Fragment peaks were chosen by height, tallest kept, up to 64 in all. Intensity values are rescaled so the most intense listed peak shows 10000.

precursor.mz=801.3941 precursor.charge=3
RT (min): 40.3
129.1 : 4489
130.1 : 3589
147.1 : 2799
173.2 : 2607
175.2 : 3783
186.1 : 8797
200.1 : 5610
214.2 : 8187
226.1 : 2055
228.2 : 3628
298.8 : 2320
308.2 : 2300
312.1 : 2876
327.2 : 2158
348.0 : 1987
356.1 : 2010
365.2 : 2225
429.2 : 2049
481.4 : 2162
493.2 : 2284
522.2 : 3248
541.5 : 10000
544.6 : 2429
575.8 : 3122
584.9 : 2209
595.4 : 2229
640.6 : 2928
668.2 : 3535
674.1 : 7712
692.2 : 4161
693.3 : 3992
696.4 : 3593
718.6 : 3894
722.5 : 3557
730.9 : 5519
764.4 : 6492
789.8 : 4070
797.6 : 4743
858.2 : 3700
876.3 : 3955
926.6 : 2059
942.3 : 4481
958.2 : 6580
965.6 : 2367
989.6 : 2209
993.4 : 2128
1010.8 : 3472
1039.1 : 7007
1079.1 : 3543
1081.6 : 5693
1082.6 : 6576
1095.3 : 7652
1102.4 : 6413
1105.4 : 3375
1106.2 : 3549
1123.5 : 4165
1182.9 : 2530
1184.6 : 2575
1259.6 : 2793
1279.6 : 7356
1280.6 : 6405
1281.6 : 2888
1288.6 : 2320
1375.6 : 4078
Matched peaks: 147.1 -> y1, 722.5 -> y6, 1081.6 -> y9, 1182.9 -> y10, 1279.6 -> y11, 640.6 -> y11^2+, 876.3 -> y16^2+, 1095.3 -> y20^2+, 214.2 -> b2, 327.2 -> b3, 965.6 -> b9, 1123.5 -> b11, 129.1 -> y1-H2O, 186.1 -> a2, 1280.6 -> y11 isotope
Candidates, best first:
- NVLGHMQQGGTPTPFDRNFGTK 0.90
Modified residues: none; Formula: C104H160N32O32S; Monoisotopic mass: 2401.1597 Da; Mass error: +0.3 ppm; Matched intensity: 29%; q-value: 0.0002; Precursor neutral mass: 2401.160 Da

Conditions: The analysed material came from Xenopus laevis. The peptides come from proteins digested with trypsin. Instrument and fragmentation method: Orbitrap Fusion, HCD. Fragment masses are of low resolution, good to about 0.5 m/z.